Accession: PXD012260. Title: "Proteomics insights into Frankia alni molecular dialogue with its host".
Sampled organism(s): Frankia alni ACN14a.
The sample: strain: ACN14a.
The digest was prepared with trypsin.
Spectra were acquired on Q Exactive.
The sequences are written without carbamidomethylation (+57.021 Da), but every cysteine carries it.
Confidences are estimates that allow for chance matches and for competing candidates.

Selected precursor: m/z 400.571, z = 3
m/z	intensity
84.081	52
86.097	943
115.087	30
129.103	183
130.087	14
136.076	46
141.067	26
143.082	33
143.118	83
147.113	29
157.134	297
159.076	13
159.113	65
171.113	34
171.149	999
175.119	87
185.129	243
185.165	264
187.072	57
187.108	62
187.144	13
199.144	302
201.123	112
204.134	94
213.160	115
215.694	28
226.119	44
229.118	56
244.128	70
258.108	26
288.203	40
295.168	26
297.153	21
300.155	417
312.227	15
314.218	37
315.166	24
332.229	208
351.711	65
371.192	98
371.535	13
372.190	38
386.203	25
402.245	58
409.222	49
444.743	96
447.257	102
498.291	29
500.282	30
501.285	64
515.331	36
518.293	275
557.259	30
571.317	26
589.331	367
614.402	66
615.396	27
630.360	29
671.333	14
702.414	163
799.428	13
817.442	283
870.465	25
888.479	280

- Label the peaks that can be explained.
  84.081,imm K-NH3
86.097,imm L/I
115.087,int AA-CO
129.103,y1-H2O
130.087,y1-NH3
143.082,int AA
147.113,y1
157.134,int IA-CO
159.076,int AD-CO
171.149,a2
185.129,int IA
185.165,int VI-CO
187.072,int AD
187.108,y2-NH3
199.144,b2
201.123,int DL-CO
204.134,y2
213.160,int VI
229.118,int DL
244.128,int DK
258.108,int AAD
295.168,y6(2+)
300.155,int IAD
312.227,b3
314.218,y3-H2O
315.166,int ADK
332.229,y3
351.711,y7(2+)
371.192,int ADLA
372.190,int ADKG
386.203,int AADK
409.222,y8(2+)
444.743,y9(2+)
447.257,y4
498.291,b5
500.282,y5-H2O
501.285,y10(2+)
518.293,y5
571.317,y6-H2O
589.331,y6
702.414,y7
799.428,y8-H2O
817.442,y8
870.465,y9-H2O
888.479,y9

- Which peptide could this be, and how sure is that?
  1. VVIADLAADKGK 99%